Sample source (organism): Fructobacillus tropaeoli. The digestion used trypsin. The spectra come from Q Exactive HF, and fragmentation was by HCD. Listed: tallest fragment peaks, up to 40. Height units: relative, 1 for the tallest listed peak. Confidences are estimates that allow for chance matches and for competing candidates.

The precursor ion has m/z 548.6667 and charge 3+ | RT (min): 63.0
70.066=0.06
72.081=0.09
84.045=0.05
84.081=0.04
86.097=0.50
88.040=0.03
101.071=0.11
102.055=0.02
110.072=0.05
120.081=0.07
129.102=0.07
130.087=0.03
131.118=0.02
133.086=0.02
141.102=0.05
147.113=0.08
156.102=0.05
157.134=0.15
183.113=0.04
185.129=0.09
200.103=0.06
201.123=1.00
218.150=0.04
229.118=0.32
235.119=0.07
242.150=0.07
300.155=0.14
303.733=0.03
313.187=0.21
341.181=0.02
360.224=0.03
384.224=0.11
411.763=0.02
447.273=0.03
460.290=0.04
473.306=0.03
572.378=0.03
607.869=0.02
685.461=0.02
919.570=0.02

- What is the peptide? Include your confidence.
  DIALQALPHLVIAAAK
Assignment confidence: 99%

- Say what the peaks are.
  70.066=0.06 imm(P)
72.081=0.09 imm(V)
84.045=0.05 imm(Q-NH3)
84.081=0.04 imm(K-NH3)
86.097=0.50 imm(L/I)
88.040=0.03 a1
101.071=0.11 imm(Q)
102.055=0.02 n/a
110.072=0.05 imm(H)
120.081=0.07 n/a
129.102=0.07 y1-H2O
130.087=0.03 y1-NH3
131.118=0.02 n/a
133.086=0.02 n/a
141.102=0.05 n/a
147.113=0.08 y1
156.102=0.05 n/a
157.134=0.15 int IA-CO
183.113=0.04 n/a
185.129=0.09 int IA
200.103=0.06 int QA
201.123=1.00 a2
218.150=0.04 y2
229.118=0.32 b2
235.119=0.07 int PH
242.150=0.07 int LQ
300.155=0.14 b3
303.733=0.03 n/a
313.187=0.21 int ALQ
341.181=0.02 n/a
360.224=0.03 y4
384.224=0.11 int ALQA
411.763=0.02 y8^2
447.273=0.03 int PHLV
460.290=0.04 y9^2
473.306=0.03 y5
572.378=0.03 y6
607.869=0.02 y12-NH3^2
685.461=0.02 y7
919.570=0.02 y9